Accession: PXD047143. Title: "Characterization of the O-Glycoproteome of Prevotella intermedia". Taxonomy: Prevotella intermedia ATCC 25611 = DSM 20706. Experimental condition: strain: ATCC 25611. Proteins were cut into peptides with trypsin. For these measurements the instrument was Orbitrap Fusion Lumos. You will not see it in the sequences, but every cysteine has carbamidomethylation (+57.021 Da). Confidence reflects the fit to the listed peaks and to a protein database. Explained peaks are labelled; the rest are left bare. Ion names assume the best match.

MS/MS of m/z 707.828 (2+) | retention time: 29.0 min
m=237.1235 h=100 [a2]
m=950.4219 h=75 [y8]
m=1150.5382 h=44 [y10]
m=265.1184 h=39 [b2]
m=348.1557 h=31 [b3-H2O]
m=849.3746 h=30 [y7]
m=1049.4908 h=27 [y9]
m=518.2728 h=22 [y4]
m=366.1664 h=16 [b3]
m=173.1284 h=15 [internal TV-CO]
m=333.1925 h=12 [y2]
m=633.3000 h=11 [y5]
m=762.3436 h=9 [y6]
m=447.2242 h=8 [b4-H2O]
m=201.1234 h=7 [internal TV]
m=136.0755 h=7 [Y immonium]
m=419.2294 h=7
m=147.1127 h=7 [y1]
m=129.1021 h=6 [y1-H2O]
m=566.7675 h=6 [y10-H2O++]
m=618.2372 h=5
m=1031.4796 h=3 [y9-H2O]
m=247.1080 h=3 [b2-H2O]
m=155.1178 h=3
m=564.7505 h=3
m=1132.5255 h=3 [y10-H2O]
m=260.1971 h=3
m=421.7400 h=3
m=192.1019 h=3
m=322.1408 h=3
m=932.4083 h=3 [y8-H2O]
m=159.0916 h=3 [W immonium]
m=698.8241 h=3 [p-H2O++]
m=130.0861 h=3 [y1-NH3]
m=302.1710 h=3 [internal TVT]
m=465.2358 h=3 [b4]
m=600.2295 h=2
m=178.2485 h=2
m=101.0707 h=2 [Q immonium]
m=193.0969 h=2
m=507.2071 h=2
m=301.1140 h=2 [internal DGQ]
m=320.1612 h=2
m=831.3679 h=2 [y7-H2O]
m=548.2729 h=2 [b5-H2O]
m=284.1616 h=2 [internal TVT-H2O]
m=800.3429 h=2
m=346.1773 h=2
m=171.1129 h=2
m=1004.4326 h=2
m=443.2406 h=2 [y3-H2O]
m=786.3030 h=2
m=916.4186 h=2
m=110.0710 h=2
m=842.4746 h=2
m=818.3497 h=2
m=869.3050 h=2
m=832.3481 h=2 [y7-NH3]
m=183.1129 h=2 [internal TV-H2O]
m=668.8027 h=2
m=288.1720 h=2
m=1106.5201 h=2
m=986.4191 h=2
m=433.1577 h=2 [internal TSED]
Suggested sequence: TYTVTSEDGQWK (0.99)
Modified residues: none
Share of listed intensity explained: 88%
Backbone bonds with an ion: 9 of 11
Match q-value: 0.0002
Specificity: one end was not made by the enzyme
Stretches of unproven order: T1-Y2, G9-Q10